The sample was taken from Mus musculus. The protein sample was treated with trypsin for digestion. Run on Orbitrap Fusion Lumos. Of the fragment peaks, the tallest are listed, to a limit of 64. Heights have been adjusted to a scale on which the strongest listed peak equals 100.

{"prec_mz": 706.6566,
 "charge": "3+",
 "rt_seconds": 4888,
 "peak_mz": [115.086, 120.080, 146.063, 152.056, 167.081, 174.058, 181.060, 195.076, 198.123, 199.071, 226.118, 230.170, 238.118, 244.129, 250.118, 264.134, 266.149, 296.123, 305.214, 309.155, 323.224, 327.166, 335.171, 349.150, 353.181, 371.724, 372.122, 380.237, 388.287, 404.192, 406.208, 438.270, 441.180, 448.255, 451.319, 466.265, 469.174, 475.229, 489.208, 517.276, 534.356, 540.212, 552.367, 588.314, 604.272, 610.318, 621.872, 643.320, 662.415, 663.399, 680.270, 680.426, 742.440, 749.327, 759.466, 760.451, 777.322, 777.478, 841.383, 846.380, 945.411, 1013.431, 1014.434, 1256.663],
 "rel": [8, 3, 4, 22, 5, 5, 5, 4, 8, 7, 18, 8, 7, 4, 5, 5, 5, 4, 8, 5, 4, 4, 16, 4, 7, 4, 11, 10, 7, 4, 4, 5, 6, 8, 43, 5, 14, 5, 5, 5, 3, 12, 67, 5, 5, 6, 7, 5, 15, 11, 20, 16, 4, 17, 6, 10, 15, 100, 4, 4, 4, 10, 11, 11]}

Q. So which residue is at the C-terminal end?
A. K (lysine).

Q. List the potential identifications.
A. [+42.0106]-MES[+79.9663]PAAS[+79.9663]PPASLPQTK[+304.2071] (0.98)

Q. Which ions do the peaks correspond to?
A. 146.063 -> a1, 174.058 -> b1, 198.123 -> PQ-CO internal, 226.118 -> PQ internal, 266.149 -> PPA internal, 305.214 -> whole tag, 309.155 -> PQT-H2O internal, 327.166 -> PQT internal, 353.181 -> PPAS internal, 372.122 -> b3-H3PO4, 380.237 -> y4-H2O 2+, 451.319 -> y1, 466.265 -> PPASL internal, 469.174 -> b4-H3PO4, 534.356 -> y2-H2O, 540.212 -> b5-H3PO4, 552.367 -> y2, 621.872 -> y9 2+, 662.415 -> y3-H2O, 663.399 -> y3-NH3, 680.426 -> y3, 759.466 -> y4-H2O, 760.451 -> y4-NH3, 777.478 -> y4

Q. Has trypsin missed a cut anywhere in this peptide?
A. It has none.

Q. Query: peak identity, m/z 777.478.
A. m/z 777.478, ion y4, the last 4 residues (PQTK), charge 1+.